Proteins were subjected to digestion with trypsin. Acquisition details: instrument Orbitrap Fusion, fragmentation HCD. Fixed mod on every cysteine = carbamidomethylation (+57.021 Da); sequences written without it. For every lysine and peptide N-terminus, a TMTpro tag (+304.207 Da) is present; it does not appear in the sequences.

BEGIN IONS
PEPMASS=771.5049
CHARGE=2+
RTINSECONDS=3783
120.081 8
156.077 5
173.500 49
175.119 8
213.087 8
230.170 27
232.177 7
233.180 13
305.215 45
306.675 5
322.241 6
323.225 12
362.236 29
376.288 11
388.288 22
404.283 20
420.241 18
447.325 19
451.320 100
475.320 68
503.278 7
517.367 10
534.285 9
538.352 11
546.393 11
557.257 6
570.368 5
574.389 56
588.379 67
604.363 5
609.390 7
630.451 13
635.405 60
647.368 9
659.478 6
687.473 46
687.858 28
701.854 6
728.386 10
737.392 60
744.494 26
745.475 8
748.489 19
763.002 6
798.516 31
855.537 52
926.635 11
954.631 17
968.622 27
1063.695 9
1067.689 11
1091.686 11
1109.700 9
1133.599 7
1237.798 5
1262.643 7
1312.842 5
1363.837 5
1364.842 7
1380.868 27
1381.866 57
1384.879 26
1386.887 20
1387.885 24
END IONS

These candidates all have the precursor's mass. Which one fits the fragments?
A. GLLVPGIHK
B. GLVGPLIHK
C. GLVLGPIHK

C. The counts of b and y ions that match are 9 for A, 9 for B and 13 for C.

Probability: 0.99
Marked peaks: [(305.22, "intact tag"), (362.24, "b1"), (447.33, "a2"), (451.32, "y1"), (475.32, "b2"), (546.39, "a3"), (570.37, "y2-H2O"), (574.39, "b3"), (588.38, "y2"), (659.48, "a4"), (687.47, "b4"), (744.49, "b5"), (798.52, "y4"), (855.54, "y5"), (926.64, "a7"), (954.63, "b7"), (968.62, "y6"), (1063.70, "a8"), (1067.69, "y7"), (1091.69, "b8")]